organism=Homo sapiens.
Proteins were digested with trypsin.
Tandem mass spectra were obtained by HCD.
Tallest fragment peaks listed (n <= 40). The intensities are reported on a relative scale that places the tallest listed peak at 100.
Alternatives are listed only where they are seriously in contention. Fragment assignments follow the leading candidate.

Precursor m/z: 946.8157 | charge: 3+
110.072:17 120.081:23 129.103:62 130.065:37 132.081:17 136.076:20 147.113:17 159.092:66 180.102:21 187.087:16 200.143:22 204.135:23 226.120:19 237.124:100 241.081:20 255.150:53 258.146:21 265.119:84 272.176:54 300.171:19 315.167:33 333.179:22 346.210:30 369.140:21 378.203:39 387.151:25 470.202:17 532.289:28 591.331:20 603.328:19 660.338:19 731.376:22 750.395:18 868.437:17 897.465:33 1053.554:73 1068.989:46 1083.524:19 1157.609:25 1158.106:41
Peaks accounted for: imm H 110.072 | imm F 120.081 | y1-H2O 129.103 | imm Y 136.076 | y1 147.113 | imm W 159.092 | a2 237.124 | y2-NH3 258.146 | b2 265.119 | y3 346.210 | b3 378.203 | internal GVDD 387.151 | y4 532.289 | y10 2+ 591.331 | y5 603.328 | y6 750.395 | y7 897.465 | y9 1053.554 | y21 2+ 1157.609 | y21 2+ isotope 1158.106
Likeliest peptide: TYIM(+15.99)PAHLQTGVDDVKGVFFAWAQK - fairly confident, 90%
Chemical formula: C132H196N32O36S; Calculated mass: 2837.4211 Da; Backbone bonds with an ion: 11 of 24; Stretches of unproven order: T1-Y2, P5-V15, G17-V18, A23-Q24